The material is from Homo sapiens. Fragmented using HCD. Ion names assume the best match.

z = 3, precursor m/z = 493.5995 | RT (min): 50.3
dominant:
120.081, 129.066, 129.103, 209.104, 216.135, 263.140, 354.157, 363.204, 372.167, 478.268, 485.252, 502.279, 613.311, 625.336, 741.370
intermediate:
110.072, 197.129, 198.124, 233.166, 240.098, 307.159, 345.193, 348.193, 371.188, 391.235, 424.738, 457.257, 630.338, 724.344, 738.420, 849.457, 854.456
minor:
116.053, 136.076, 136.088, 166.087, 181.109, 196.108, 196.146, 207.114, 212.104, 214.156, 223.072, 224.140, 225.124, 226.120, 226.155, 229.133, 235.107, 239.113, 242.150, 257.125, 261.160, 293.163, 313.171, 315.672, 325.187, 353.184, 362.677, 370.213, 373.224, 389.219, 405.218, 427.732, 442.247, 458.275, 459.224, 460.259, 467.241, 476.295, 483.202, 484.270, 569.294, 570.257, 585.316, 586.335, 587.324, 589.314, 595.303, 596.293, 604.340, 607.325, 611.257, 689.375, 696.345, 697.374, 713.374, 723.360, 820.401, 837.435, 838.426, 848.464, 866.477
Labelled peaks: y1 166.087 | y2 263.140 | y3 391.235 | y4 478.268 | y5 625.336 | y5(2+) 313.171 | y6 738.420 | y7 866.477 | b2 209.104 | b3 372.167 | b4 485.252 | b5 613.311 | b5(2+) 307.159 | b6 741.370 | b6(2+) 371.188 | b7 854.456 | b7(2+) 427.732 | y3-H2O 373.224 | y4-H2O 460.259 | y5-H2O 607.325 | y7-H2O 848.464 | y7-NH3 849.457 | y7-H2O(2+) 424.738 | b3-H2O 354.157 | b4-H2O 467.241 | b5-H2O 595.303 | b6-H2O 723.360 | b6-NH3 724.344 | b6-NH3(2+) 362.677 | b7-NH3 837.435 | a2 181.109 | a4 457.257 | a5 585.316 | a6 713.374 | int(SK-H2O) 198.124 | int(AY-CO) 207.114 | int(LQ-CO) 214.156 | int(SK) 216.135 | int(KP) 226.155 | int(LF-CO) 233.166 | int(AY) 235.107 | int(LQ) 242.150 | int(QQ) 257.125 | int(LF) 261.160 | int(FSK-H2O) 345.193 | int(AYL) 348.193 | int(FSK) 363.204 | int(QLF) 389.219 | Imm-H 110.072 | Imm-F 120.081 | Imm-Y 136.076
Potential peptides:
- HAYLQQLFSKPF 99%
Calculated mass: 1477.7718 Da | Matched intensity: 78% | Backbone bonds with an ion: 10 of 11 | Protein match: Chondroitin sulfate synthase 3 (CHSY3, Q70JA7) | Protein positions: 560-571